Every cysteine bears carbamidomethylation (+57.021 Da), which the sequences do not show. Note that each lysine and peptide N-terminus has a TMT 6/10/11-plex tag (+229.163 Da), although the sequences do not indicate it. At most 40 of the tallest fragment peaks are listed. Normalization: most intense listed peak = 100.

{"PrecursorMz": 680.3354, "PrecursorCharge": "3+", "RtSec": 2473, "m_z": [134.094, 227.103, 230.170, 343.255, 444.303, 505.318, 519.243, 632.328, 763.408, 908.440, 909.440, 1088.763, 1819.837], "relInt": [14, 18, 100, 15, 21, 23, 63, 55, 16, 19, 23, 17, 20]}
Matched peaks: {"y2": 505.318, "y4": 763.408, "b2": 519.243, "b3": 632.328, "b5": 908.440, "int(EP)": 227.103, "intact tag": 230.170}
Putative IDs:
1. CEIFEPEAAEEEK: 90%
PTMs: only the fixed ones
Molecular formula: C83[13C]8H141N17[15N]2O31S
Theoretical neutral mass: 2037.9971 Da
Precursor mass error: -6.2 ppm
Explained intensity: 73%
Bond coverage: 5 of 12
From protein: Fetuin B (fetub, E7FE90)
Species: Danio rerio
Precursor neutral mass: 2037.984 Da
Order not shown by the fragments: C1-E2, F4-E5, P6-A9, E12-K13

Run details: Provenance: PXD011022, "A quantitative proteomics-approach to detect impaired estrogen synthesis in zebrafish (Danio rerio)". Sampled organism(s): Danio rerio. Recorded for this sample: material: liver; time: 21 days exposure. Digestion of the proteins employed trypsin. Instrument used: Q Exactive.